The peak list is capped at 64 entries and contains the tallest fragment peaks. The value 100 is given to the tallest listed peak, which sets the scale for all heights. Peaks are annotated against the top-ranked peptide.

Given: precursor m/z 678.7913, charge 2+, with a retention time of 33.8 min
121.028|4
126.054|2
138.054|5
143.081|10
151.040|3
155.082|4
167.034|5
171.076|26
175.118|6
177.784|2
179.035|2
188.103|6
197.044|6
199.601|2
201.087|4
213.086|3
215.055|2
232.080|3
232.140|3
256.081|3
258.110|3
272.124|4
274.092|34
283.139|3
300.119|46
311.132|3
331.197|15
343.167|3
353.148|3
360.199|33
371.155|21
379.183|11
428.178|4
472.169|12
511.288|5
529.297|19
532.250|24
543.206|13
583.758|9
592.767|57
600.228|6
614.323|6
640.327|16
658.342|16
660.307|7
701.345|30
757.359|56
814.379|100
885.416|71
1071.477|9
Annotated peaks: y1+ 175.118, y2+ 232.140, y3+ 360.199, y5+ 532.250, y6+ 660.307, y7+ 757.359, y7++ 379.183, y8+ 814.379, y9+ 885.416, y11+ 1071.477, y12++ 592.767, b5+ 472.169, b6+ 543.206, b7+ 600.228, y3-NH3+ 343.167, y12-H2O++ 583.758, a3+ 258.110, int(P[Oxidation]G-CO) 143.081, int(GP) 155.082, int(P[Oxidation]G) 171.076, int(EA) 201.087, int(GPQ) 283.139, int(P[Oxidation]GE) 300.119, int(P[Oxidation]GEA) 371.155, int(P[Oxidation]GEAG) 428.178
Candidate: GDP[Oxidation]GEAGPQGDQGR, fairly confident
Formula: C52H81N19O24
Calculated monoisotopic mass: 1355.5702 Da
Intensity explained: 73%
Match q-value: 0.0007
Source protein: Collagen alpha-1(VI) chain (COL6A1, P12109)
Species: Homo sapiens
Stretches of unproven order: G1-D2, G4-E5, G10-D11

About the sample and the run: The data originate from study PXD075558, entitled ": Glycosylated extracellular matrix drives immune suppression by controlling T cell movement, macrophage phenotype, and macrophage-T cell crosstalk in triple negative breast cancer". In terms of species, the sample is from Homo sapiens. The digest was prepared with trypsin. Data were collected on Q Exactive.